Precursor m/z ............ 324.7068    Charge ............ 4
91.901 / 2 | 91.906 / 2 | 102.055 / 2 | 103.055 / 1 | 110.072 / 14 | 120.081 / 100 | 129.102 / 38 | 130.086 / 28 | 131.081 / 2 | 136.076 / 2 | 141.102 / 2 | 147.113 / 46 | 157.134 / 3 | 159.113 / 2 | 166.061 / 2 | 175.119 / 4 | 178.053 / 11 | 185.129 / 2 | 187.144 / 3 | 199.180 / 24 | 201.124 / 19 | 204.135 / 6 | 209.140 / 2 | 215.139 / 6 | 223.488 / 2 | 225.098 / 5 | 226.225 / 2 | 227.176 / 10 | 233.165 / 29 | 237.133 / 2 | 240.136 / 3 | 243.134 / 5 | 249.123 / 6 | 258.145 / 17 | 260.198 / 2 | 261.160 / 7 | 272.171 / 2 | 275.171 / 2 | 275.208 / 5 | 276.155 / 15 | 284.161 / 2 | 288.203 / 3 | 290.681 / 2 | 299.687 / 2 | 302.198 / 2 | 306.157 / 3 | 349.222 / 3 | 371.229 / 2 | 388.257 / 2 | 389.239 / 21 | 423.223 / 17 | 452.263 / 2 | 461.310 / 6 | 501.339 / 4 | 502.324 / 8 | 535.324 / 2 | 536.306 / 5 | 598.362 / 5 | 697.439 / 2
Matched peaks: {"147.113": "y1 +K", "275.208": "y2 +K", "461.310": "y4 +SV", "598.362": "y5 +H", "299.687": "y5^2+", "697.439": "y6 +V", "349.222": "y6^2+", "535.324": "y10^2+", "227.176": "b2 +LL", "129.102": "y1-18", "130.086": "y1-17", "290.681": "y5-18^2+", "199.180": "a2", "452.263": "int(HSVK)", "110.072": "imm. H"}
Call: LLASTLVHSVKK (secure, 99%)
Modified residues: none; Chemical formula: C59H106N16O16; Share of listed intensity explained: 36%; Backbone bonds with an ion: 6 of 11; Protein: Bcl-2-associated transcription factor 1 (BCLAF1, Q9NYF8); Protein positions: 570-581; Taxon: Homo sapiens; Observed mass: 1294.798 Da

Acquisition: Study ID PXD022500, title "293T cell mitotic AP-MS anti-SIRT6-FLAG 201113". The specimen is from Homo sapiens. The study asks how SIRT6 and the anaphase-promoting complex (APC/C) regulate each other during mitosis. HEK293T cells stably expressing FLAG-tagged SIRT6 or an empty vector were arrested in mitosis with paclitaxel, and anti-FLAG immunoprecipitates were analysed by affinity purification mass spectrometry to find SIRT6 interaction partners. The sample: strain: HEK293T; material: cells; treatment: paclitaxel (mitotic arrest); time: mitosis; medium: DMEM with 10% fetal bovine serum; extract: anti-FLAG immunoprecipitation, in-gel digest. Digestion protease: trypsin. MS instrument: Q Exactive HF | fragmentation: HCD.